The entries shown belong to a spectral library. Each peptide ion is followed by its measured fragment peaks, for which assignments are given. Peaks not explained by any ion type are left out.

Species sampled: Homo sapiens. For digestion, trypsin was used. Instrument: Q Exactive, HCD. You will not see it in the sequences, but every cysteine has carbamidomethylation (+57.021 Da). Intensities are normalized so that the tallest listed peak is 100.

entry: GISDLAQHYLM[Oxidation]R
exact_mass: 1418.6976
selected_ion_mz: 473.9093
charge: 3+
101.072:4% <immonium Q>
104.053:2% <immonium M>
110.072:16% <immonium H>
112.087:2% <immonium R-NH3>
136.076:4% <immonium Y>
143.118:100% <a2>
158.092:2% <y1-NH3>
171.113:11% <b2>
175.119:16% <y1>
258.156:4% <y2-CH4SO>
300.154:2% <internal DLA>
316.151:15% <internal ISD>
336.185:5% <y5-CH4SO++>
337.162:4% <internal AQH>
368.183:3% <y5++>
371.241:8% <y3-CH4SO>
387.188:3% <internal SDLA>
418.215:4% <y3-NH3>
423.702:2% <y6-NH3++>
435.237:4% <y3>
500.226:2% <internal AQHY>
534.305:22% <y4-CH4SO>
593.305:2% <y10-CH4SO++>
598.300:6% <y4>
625.306:2% <y10++>
671.364:28% <y5-CH4SO>
735.360:6% <y5>
799.418:12% <y6-CH4SO>
863.424:3% <y6>
870.459:13% <y7-CH4SO>
934.457:2% <y7>
983.538:2% <y8-CH4SO>
Confidence in the match: almost certain, 99%

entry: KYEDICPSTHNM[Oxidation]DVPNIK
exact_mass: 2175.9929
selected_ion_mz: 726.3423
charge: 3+
260.197:29% <y2>
264.171:8% <a2>
274.156:15% <b2-H2O>
275.139:8% <b2-NH3>
292.167:12% <b2>
311.173:7% <internal VPN>
325.188:30% <internal PNI>
357.215:9% <y3-NH3>
358.164:12% <internal EDI>
374.241:14% <y3>
377.112:7% <internal NM[Oxidation]D>
389.151:8% <internal DIC>
403.199:9% <b3-H2O>
408.141:45% <internal YED>
421.210:15% <b3>
423.202:7% <internal PSTH>
454.268:17% <y4-NH3>
471.293:100% <y4>
510.265:8% <y9-CH4SO++>
514.171:7% <internal HNM[Oxidation]D>
518.222:6% <b4-H2O>
519.210:15% <b4-NH3>
536.236:21% <b4>
542.268:6% <y9++>
570.364:32% <y5>
621.322:12% <a5>
631.311:7% <b5-H2O>
649.320:21% <b5>
652.836:11% <y12-CH4SO++>
673.295:10% <b11++>
684.832:9% <y12++>
685.388:8% <y6>
732.846:5% <y13-CH4SO++>
764.843:8% <y13++>
768.428:8% <y7-CH4SO>
795.819:6% <b13-NH3++>
804.323:16% <b13++>
809.352:21% <b6>
853.848:7% <b14++>
870.378:9% <y15-NH3++>
882.464:13% <y8-CH4SO>
946.464:7% <y8>
1019.531:9% <y9-CH4SO>
1076.464:6% <b9-H2O>
1083.523:6% <y9>
1304.666:20% <y12-CH4SO>
1368.652:8% <y12>
Confidence in the match: almost certain, 99%